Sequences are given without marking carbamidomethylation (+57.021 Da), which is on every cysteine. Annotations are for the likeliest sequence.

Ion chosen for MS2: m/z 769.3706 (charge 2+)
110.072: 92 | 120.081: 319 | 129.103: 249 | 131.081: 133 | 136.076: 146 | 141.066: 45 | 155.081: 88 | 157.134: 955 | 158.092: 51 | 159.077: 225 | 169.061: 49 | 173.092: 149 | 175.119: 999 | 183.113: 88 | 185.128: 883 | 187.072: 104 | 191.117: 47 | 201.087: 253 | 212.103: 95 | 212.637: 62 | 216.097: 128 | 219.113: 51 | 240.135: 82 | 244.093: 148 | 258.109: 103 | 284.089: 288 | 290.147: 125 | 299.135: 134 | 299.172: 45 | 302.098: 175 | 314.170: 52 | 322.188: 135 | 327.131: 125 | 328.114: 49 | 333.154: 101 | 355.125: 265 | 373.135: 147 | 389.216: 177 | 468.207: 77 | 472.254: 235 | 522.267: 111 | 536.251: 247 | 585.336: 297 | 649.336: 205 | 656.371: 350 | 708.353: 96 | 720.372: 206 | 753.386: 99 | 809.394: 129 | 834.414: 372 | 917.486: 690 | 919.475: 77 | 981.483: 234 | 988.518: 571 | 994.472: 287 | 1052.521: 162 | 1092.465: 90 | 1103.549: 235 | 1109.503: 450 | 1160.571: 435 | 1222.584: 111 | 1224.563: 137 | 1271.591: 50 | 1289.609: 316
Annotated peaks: 175.119 is y1, 290.147 is y2, 389.216 is y3, 720.372 is y6, 834.414 is y7, 981.483 is y8, 1052.521 is y9, 1224.563 is y11, 185.128 is b2, 314.170 is b3, 158.092 is y1-17, 468.207 is b5-18, 157.134 is a2, 244.093 is GDA internal, 258.109 is AEG internal, 284.089 is EGD-18 internal, 302.098 is EGD internal, 333.154 is AFN internal, 373.135 is AEGD internal, 120.081 is F immonium
Rank 1: LAEGDAFNSLMVDR (99%)
Theoretical neutral mass: 1536.7242 Da; Share of listed intensity explained: 42%; Bond coverage: 9 of 13; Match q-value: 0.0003

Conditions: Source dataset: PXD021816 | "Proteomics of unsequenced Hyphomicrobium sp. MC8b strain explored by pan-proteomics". The sample derives from Hyphomicrobium sp. MC8b. Experimental condition: strain: MC8b; material: cells; medium: mineral minimal medium; time: exponential phase; genome: PRJEB40967. Proteins were proteolysed with trypsin. MS used: Q Exactive HF.